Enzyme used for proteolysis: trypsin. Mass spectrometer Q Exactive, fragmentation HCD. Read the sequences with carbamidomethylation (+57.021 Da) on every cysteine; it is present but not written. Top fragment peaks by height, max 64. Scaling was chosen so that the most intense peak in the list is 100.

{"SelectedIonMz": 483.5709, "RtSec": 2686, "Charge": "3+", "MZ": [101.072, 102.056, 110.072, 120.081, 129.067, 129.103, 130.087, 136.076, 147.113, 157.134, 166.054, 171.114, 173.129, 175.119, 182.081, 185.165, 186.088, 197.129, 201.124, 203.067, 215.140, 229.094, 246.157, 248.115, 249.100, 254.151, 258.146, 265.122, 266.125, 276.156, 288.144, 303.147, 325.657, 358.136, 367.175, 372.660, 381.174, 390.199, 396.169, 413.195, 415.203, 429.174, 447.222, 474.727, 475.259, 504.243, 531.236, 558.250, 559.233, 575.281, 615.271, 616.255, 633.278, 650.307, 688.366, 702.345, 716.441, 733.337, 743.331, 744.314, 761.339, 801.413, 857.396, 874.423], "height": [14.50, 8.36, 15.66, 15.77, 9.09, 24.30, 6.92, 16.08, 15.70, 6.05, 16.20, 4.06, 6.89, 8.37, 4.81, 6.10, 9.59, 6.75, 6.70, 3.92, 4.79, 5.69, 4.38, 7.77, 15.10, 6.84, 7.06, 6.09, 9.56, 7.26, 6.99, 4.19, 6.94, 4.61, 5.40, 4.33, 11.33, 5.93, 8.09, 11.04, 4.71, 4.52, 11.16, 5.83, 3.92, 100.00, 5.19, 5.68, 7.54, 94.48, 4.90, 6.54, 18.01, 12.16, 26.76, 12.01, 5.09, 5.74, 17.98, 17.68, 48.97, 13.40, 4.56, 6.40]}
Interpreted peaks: 504.243 (y5), 575.281 (y6), 761.339 (b6), 688.366 (y7), 129.103 (y1-18), 633.278 (b5), 743.331 (b6-18), 744.314 (b6-17), 136.076 (immonium Y), 120.081 (immonium F), 147.113 (y1), 110.072 (immonium H), 249.100 (b2-17), 101.072 (a1), 381.174 (b6(2+)), 447.222 (y4), 413.195 (b3), 186.088 (internal GQ), 266.125 (b2), 129.067 (internal AG), 102.056 (immonium E), 396.169 (b3-17), 248.115 (b2-18), 559.233 (b4-17), 276.156 (y2), 258.146 (y2-18), 288.144 (y6(2+)), 130.087 (y1-17), 616.255 (b5-17), 874.423 (b7), 390.199 (y3), 229.094 (internal GGN), 558.250 (b4-18), 615.271 (b5-18), 358.136 (internal GGNE), 857.396 (b7-17), 372.660 (b6-17(2+))
Suggested sequence: QHFYGQLAGGNEK - 0.99
Mods: none; Theoretical neutral mass: 1447.6844 Da; Error: +4.4 ppm; Bond coverage: 10 of 12